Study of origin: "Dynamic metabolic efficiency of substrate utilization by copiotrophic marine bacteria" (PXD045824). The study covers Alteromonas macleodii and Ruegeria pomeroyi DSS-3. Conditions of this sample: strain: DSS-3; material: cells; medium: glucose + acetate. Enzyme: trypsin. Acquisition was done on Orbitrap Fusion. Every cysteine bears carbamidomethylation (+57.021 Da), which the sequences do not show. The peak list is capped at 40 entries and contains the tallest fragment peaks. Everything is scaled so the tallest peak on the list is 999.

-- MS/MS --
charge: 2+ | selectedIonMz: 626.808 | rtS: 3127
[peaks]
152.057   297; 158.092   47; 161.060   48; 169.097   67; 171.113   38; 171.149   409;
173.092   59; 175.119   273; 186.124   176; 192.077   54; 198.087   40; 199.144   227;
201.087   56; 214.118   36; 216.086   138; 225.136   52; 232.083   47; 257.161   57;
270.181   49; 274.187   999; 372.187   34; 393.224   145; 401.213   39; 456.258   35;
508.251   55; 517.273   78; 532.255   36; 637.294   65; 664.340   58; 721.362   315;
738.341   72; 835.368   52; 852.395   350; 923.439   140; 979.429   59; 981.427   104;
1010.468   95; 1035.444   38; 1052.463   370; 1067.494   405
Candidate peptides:
#1 GKGSAMGFGADVR - 0.99
Modifications: none
Explained intensity: 58%
Backbone bonds with an ion: 9 of 12
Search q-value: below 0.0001
Organism: Ruegeria pomeroyi
Marked peaks:
- 274.187: y2
- 1067.494: y11
- 852.395: y8
- 721.362: y7
- 175.119: y1
- 186.124: b2
- 923.439: y9
- 1010.468: y10
- 517.273: y5
- 169.097: b2-17
- 979.429: b11
- 664.340: y6
- 257.161: y2-17
- 835.368: y8-17
- 225.136: b3-18
- 158.092: y1-17
- 401.213: b5
- 532.255: b6
- 372.187: y3-17
Probably mixed in: VVAENTEDFAR/2 at m/z 625.80, with b2 199.144, b3 270.181, y3 393.224, y4 508.251, y5 637.294, y6 738.341, y8 981.427, y9 1052.463